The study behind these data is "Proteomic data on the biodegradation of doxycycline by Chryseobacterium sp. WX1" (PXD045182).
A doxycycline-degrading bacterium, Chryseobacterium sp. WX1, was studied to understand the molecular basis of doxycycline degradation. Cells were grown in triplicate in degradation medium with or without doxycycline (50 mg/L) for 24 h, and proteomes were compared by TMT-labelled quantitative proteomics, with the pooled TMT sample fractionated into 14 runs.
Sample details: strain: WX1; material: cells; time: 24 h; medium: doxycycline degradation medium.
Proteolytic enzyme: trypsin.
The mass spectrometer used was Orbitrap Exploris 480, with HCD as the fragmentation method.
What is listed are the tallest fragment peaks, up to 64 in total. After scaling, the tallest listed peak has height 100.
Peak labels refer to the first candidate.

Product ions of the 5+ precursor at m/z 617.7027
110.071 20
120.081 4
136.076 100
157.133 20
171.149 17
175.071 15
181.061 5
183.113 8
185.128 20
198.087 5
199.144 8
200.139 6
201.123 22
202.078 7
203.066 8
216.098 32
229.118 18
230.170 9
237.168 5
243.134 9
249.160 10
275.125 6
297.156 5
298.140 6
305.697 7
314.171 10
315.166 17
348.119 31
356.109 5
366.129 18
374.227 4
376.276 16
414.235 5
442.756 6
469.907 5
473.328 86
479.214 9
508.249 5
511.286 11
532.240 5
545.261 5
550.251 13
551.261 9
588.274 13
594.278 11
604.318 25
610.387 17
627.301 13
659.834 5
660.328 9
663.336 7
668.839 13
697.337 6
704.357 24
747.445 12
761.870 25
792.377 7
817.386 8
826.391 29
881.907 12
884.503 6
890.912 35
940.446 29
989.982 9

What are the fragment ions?
Imm-H = 110.071; Imm-Y = 136.076; IA-CO internal = 157.133; VV-CO internal = 171.149; a2 = 175.071; IA internal = 185.128; SQ-H2O internal = 198.087; VV internal = 199.144; EV-CO internal = 201.123; b2 = 203.066; SQ internal = 216.098; EV internal = 229.118; intact tag = 230.170; y2++ = 237.168; LE internal = 243.134; HH internal = 275.125; VSQ-H2O internal = 297.156; y3++ = 305.697; ALE internal = 314.171; VSQ internal = 315.166; b3-H2O = 348.119; b3 = 366.129; y4++ = 374.227; y1 = 376.276; VSQV internal = 414.235; y5++ = 442.756; y10+++ = 469.907; y2 = 473.328; b4 = 479.214; y11+++ = 508.249; y6++ = 511.286; b5-H2O = 532.240; b5 = 550.251; y12+++ = 551.261; y13+++ = 594.278; y8++ = 604.318; y3 = 610.387; y14+++ = 627.301; y9-H2O++ = 659.834; y15+++ = 660.328; b6 = 663.336; y9++ = 668.839; y10++ = 704.357; y4 = 747.445; y11++ = 761.870; b7 = 792.377; y12-H2O++ = 817.386; y12++ = 826.391; y13-H2O++ = 881.907; y5 = 884.503; y13++ = 890.912; y14++ = 940.446; y15++ = 989.982

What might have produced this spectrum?
DSYIALEVSQVVEEDAEGEHHHHPK(+229.16) [secure]

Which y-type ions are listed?
y1, y2, y3, y4, y5, y6, y8, y9, y10, y11, y12, y13, y14 and y15.

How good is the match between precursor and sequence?
Compared with the calculated m/z (617.7030), the error amounts to -0.5 ppm.

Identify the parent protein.
Trigger factor (EG352_10870, A0AAD0YSS9, Chryseobacterium indologenes), residues 161 to 185 (not unique: other genes encoding it, 2).